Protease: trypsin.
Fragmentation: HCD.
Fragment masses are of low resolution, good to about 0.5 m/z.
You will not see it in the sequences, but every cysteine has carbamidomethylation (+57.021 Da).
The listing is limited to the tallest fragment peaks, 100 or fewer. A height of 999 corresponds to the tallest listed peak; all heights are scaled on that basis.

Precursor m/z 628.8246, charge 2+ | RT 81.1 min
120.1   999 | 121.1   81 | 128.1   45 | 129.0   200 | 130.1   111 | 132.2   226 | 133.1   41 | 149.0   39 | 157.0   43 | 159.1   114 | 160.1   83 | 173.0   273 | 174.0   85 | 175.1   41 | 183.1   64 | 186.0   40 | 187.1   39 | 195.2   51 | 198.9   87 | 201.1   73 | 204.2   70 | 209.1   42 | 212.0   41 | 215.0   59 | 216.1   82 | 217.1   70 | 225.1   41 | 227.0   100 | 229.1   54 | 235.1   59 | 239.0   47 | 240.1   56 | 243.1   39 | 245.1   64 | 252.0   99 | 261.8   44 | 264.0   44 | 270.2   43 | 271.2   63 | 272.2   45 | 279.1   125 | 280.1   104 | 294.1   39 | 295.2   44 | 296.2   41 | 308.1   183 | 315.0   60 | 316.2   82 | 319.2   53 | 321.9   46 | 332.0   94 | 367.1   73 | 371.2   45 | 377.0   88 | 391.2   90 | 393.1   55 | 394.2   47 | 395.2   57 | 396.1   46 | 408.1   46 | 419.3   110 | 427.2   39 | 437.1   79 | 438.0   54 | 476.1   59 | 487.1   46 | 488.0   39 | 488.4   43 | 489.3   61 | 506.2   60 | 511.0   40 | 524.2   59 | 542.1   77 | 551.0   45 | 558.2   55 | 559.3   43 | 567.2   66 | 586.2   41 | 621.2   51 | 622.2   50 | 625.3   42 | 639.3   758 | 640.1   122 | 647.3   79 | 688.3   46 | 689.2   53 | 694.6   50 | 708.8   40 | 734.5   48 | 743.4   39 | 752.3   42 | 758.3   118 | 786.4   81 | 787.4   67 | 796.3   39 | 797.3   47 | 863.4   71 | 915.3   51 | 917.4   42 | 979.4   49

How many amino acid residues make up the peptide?
Residue count: 11.

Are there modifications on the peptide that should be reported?
Modifications to report: none.

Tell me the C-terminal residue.
Leucine or isoleucine, L/I.

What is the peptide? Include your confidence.
EPLPPLSEDFL
Confidence in the match: secure
Alternative assignments: none found

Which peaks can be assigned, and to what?
132.2: y1; 279.1: y2; 917.4: y8; 227.0: b2; 437.1: b4; 647.3: b6; 734.5: b7; 863.4: b8; 209.1: b2-H2O; 419.3: b4-H2O; 198.9: a2; 120.1: immonium F